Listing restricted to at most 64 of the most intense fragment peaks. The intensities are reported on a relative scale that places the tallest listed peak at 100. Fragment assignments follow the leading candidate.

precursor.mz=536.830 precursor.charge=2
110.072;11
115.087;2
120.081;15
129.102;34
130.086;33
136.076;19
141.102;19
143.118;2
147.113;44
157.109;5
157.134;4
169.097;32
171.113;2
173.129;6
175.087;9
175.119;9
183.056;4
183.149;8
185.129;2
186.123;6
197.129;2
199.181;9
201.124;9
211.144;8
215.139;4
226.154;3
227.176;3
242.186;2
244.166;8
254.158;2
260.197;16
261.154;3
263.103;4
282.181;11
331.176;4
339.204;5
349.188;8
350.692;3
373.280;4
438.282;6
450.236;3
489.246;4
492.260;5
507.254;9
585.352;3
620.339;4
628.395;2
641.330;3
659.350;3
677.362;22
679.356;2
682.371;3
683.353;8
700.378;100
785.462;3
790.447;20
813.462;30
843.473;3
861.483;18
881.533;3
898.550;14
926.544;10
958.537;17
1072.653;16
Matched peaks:
147.11 → y1 +K
260.20 → y2 +L
373.28 → y3 +I
254.16 → b2 +RP
438.28 → b4 +AL
585.35 → b5 +F
700.38 → b6 +D
350.69 → b6 2+
813.46 → b7 +I
926.54 → b8 +L
129.10 → y1-H2O
130.09 → y1-NH3
242.19 → y2-H2O
682.37 → b6-H2O
683.35 → b6-NH3
785.46 → a7
898.55 → a8
1072.65 → p
141.10 → int(PA-CO)
157.13 → int(AL-CO)
169.10 → int(PA)
185.13 → int(AL)
199.18 → int(IL-CO)
227.18 → int(IL)
263.10 → int(FD)
282.18 → int(PAL)
120.08 → immonium F
Sequence: RPALFDILK
Reliability: 99%
Modified residues: none
Formula: C51H85N13O12
Intensity explained: 63%
Backbone bonds with an ion: 6 of 8
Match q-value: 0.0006
Measured neutral mass: 1071.645 Da
Order taken from the database: R1-P2, A3-L4

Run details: Species listed for the study: Spodoptera frugiperda and Trichoplusia ni. Conditions of this sample: strain: Sf21; material: cells; extract: tryptic peptides, high pH reversed-phase prefractionated; method: MaxQuant Andromeda peak list, HCD FTMS. Cleavage enzyme: trypsin. These are deconvoluted peaks, so an ion of higher charge, the precursor included, can appear at its 1+ m/z.